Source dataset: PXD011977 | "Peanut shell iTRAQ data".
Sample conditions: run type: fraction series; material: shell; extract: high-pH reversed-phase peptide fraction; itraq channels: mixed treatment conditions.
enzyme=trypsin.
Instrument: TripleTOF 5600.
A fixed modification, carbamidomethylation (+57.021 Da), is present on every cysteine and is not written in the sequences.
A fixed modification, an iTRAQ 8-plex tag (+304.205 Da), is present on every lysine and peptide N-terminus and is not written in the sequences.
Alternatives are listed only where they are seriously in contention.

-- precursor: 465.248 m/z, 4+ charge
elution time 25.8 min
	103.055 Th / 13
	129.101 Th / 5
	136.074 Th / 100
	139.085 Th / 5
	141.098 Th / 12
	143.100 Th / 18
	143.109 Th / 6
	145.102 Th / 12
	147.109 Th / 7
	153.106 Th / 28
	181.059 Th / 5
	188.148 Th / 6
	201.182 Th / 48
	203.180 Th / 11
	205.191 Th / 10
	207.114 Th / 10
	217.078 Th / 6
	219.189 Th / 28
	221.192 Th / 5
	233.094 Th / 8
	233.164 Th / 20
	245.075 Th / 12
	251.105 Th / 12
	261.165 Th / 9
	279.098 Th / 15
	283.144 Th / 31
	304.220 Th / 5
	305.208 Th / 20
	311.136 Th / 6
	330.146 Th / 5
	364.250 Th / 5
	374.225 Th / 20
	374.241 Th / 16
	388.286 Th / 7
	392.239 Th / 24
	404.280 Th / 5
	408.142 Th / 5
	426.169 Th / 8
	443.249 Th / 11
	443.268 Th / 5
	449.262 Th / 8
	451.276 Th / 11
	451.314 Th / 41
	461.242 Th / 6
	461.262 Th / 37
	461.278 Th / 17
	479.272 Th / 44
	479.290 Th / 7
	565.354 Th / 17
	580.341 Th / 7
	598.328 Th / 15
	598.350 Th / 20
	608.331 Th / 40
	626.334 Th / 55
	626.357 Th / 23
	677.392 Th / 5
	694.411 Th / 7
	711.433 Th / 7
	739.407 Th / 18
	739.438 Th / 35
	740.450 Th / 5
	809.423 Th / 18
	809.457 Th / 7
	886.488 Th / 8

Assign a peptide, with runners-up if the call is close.
SSFLFYDENK
Chance of being right: 0.99
Alternatives: none close

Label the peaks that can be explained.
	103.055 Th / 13 [?]
	129.101 Th / 5 [?]
	136.074 Th / 100 [imm. Y]
	139.085 Th / 5 [?]
	141.098 Th / 12 [?]
	143.100 Th / 18 [?]
	143.109 Th / 6 [?]
	145.102 Th / 12 [?]
	147.109 Th / 7 [?]
	153.106 Th / 28 [?]
	181.059 Th / 5 [?]
	188.148 Th / 6 [?]
	201.182 Th / 48 [?]
	203.180 Th / 11 [?]
	205.191 Th / 10 [?]
	207.114 Th / 10 [?]
	217.078 Th / 6 [internal-DE-CO]
	219.189 Th / 28 [?]
	221.192 Th / 5 [?]
	233.094 Th / 8 [?]
	233.164 Th / 20 [?]
	245.075 Th / 12 [internal-DE]
	251.105 Th / 12 [?]
	261.165 Th / 9 [?]
	279.098 Th / 15 [?]
	283.144 Th / 31 [?]
	304.220 Th / 5 [?]
	305.208 Th / 20 [cleaved tag]
	311.136 Th / 6 [internal-FY]
	330.146 Th / 5 [?]
	364.250 Th / 5 [a1]
	374.225 Th / 20 [?]
	374.241 Th / 16 [?]
	388.286 Th / 7 [?]
	392.239 Th / 24 [b1]
	404.280 Th / 5 [?]
	408.142 Th / 5 [?]
	426.169 Th / 8 [?]
	443.249 Th / 11 [?]
	443.268 Th / 5 [?]
	449.262 Th / 8 [?]
	451.276 Th / 11 [a2]
	451.314 Th / 41 [y1]
	461.242 Th / 6 [?]
	461.262 Th / 37 [b2-H2O]
	461.278 Th / 17 [?]
	479.272 Th / 44 [b2]
	479.290 Th / 7 [?]
	565.354 Th / 17 [y2]
	580.341 Th / 7 [?]
	598.328 Th / 15 [?]
	598.350 Th / 20 [a3]
	608.331 Th / 40 [b3-H2O]
	626.334 Th / 55 [b3]
	626.357 Th / 23 [?]
	677.392 Th / 5 [?]
	694.411 Th / 7 [y3]
	711.433 Th / 7 [?]
	739.407 Th / 18 [b4]
	739.438 Th / 35 [?]
	740.450 Th / 5 [?]
	809.423 Th / 18 [y4]
	809.457 Th / 7 [?]
	886.488 Th / 8 [b5]

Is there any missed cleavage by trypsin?
None were missed.

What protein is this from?
Tyrosinase copper-binding domain-containing protein (Ahy_B03g063277, A0A444ZWV1), residues 382 to 391; it is shared, with other genes numbering 1.

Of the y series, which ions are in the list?
y1, y2, y3 and y4.